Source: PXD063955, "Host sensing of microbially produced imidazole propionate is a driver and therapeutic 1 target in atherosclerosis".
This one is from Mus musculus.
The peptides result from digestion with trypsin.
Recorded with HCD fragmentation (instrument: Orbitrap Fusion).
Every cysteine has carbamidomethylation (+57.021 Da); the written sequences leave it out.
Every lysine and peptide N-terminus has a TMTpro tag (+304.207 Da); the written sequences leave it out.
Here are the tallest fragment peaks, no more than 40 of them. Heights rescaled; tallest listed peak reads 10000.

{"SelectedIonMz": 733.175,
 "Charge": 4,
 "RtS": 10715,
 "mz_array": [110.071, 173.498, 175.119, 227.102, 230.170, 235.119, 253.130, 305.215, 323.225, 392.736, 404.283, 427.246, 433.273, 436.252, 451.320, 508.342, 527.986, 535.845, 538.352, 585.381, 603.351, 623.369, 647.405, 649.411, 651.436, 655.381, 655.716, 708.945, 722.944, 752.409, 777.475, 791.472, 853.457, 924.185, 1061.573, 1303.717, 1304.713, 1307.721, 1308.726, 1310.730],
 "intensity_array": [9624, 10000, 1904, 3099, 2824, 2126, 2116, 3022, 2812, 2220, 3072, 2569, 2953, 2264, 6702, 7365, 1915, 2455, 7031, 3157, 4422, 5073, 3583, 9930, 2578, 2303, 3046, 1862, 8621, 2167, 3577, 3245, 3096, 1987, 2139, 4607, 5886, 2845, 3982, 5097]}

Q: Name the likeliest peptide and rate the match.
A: KLYGVQFHPEVGLTEN(deam)GK
Reliability: confident

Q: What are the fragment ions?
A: 110.07 immonium H, 227.10 PE internal, 235.12 HP internal, 305.22 cleaved tag, 451.32 y1, 508.34 y2, 527.99 b8³⁺, 535.85 b4²⁺, 585.38 b5²⁺, 603.35 b10³⁺, 623.37 y3, 649.41 b6²⁺, 655.38 b12³⁺, 655.72 b12³⁺ iso1, 722.94 b7²⁺, 752.41 y4, 791.47 b8²⁺, 853.46 y5

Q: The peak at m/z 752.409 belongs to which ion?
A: That peak, m/z 752.409, is y4: the last 4 residues (ENGK), charge 1+.